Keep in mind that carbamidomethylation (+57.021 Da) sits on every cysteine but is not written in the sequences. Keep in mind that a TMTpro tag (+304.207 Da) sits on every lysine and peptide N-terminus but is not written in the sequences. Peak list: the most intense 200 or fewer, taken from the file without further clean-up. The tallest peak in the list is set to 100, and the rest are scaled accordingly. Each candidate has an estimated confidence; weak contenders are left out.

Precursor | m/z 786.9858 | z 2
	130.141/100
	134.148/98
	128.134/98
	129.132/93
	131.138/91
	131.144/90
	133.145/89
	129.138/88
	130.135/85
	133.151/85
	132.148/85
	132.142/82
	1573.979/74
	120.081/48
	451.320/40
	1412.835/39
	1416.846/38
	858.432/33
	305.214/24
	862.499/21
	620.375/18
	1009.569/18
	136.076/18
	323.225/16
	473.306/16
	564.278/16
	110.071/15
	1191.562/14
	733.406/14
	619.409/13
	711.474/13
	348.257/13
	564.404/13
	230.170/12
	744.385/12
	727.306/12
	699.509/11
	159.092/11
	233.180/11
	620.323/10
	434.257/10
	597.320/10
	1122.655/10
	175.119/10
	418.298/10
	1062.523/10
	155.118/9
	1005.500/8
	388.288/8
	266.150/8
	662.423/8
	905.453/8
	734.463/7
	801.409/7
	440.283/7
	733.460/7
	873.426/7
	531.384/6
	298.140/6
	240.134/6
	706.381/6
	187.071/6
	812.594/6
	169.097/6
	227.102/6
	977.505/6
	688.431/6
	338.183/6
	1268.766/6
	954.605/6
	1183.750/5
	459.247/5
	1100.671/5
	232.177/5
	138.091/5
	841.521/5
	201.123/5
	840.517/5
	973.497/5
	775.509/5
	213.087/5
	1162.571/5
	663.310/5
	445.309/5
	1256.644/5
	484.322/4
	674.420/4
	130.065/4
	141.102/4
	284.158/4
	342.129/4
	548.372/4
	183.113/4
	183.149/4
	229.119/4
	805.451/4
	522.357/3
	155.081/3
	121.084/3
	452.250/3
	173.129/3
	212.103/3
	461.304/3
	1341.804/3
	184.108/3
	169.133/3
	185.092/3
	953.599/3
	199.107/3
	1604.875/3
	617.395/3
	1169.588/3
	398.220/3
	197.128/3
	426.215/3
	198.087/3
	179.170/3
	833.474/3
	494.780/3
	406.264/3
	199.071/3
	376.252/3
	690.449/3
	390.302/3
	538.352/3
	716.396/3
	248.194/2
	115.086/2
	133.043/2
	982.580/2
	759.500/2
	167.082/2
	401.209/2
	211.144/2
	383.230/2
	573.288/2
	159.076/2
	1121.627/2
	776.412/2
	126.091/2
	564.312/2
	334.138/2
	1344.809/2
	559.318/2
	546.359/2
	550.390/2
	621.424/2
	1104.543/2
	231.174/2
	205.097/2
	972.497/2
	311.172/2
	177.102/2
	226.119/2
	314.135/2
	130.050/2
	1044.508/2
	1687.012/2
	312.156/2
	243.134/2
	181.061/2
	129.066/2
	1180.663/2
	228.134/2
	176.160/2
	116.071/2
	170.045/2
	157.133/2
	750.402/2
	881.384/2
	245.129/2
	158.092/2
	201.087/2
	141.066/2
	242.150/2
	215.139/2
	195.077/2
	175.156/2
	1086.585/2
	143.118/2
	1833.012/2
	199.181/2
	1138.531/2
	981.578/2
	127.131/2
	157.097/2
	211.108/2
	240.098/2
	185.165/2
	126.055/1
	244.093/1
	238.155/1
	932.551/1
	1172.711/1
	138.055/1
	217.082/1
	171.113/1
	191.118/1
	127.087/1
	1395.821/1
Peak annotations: y_1 +K at 451.320 | y_2 +L at 564.404 | y_3 +F at 711.474 | y_4 +E at 840.517 | y_5 +L at 953.599 | y_6 +F at 1100.671 | b_2 +PA at 473.306 | b_3 +F at 620.375 | b_4 +L at 733.460 | b_5 +E at 862.499 | b_6 +F at 1009.569 | b_7 +L at 1122.655 | a_2 at 445.309 | a_6 at 981.578 | Imm-F at 120.081 | cleaved tag at 305.214 | reporter at 127.131 | reporter at 128.134 | reporter at 129.132 | reporter at 129.138 | reporter at 130.135 | reporter at 130.141 | reporter at 131.138 | reporter at 131.144 | reporter at 132.142 | reporter at 132.148 | reporter at 133.145 | reporter at 133.151 | reporter at 134.148 | Imm-F isotope at 121.084 | y_4 isotope at 841.521
Suggested sequence: PAFLEFLK (99%)
Modified residues: only the fixed ones
Bond coverage: 6 of 7
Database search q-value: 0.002
Residues whose order the peaks leave open: P1-A2

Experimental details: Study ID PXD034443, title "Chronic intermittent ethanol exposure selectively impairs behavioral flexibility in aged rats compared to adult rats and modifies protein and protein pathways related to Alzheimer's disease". The sample was taken from Rattus norvegicus. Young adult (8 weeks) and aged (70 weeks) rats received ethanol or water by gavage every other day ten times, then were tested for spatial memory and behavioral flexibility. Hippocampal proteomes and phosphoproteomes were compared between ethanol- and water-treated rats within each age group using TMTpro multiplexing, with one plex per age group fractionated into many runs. Experimental condition: material: hippocampus; time: aged (70 weeks old at start); tmt mix: ethanol gavage and water gavage rats; fraction: 21. For digestion, trypsin was used. MS used: Q Exactive HF.